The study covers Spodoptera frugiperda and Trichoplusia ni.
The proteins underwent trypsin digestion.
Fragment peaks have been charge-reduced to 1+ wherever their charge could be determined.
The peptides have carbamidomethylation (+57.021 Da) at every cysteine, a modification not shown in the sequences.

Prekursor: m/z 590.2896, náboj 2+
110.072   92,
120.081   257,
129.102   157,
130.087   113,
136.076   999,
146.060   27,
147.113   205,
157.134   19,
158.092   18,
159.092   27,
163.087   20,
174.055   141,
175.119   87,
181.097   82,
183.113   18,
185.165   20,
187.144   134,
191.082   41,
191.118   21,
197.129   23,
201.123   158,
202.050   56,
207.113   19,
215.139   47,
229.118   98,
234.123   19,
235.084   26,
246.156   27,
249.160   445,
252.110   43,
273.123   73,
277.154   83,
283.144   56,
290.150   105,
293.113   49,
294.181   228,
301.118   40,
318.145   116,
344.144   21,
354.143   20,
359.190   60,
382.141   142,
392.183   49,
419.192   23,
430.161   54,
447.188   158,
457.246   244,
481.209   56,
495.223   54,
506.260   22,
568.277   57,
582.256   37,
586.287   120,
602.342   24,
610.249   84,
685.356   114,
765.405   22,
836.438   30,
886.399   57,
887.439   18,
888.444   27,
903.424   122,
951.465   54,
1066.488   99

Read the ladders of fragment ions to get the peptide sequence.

The neutral mass is 1178.565 Da for the 2+ precursor at m/z 590.2896.

For the y series, read from the C-terminus and start from water plus a proton (19.018):
y1 147.113: +128.095 = K
y2 294.181: +147.068 = F
y3 457.246: +163.065 = Y
y4 586.287: +129.041 = E
y5 685.356: +99.069 = V
y? 903.424: +218.068 = a gap, perhaps A + M(+15.99), or M + S
y? 1066.488: +163.064 = Y
Step from the final y ion to the whole peptide (MH+): 113.08 = L/I

b ions read from the N-terminal end; the starting point is a proton (1.007):
b2 277.154: +276.147 = a gap, perhaps L/I + Y
b? 495.223: +218.069 = a gap, perhaps A + M(+15.99), or M + S
b? 886.399: +391.176 = unidentified residues
Last b ion to MH+ minus water: 275.16 = a gap, perhaps F + K

These steps get as far as LY[gap 218.069]VEYFK, leaving the gaps open. Read L as L or I.

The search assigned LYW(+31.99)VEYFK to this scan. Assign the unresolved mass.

Gap 218.069 -> W(+31.99) (218.069)
Calculated mass 1178.565 Da; observed 1178.565 Da.

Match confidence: probable
Matched peaks: 120.081 = imm. F; 129.102 = y1-H2O; 130.087 = y1-NH3; 136.076 = imm. Y; 147.113 = y1; 159.092 = imm. W; 201.123 = VE-CO internal; 229.118 = VE internal; 249.160 = a2; 277.154 = b2; 290.150 = W(+31.99)V-CO internal; 293.113 = EY internal; 294.181 = y2; 318.145 = W(+31.99)V internal; 354.143 = YW(+31.99)-CO internal; 382.141 = YW(+31.99) internal; 392.183 = VEY internal; 447.188 = W(+31.99)VE internal; 457.246 = y3; 481.209 = YW(+31.99)V internal; 495.223 = b3; 568.277 = y4-H2O; 586.287 = y4; 610.249 = YW(+31.99)VE internal; 685.356 = y5; 886.399 = b6; 903.424 = y6; 1066.488 = y7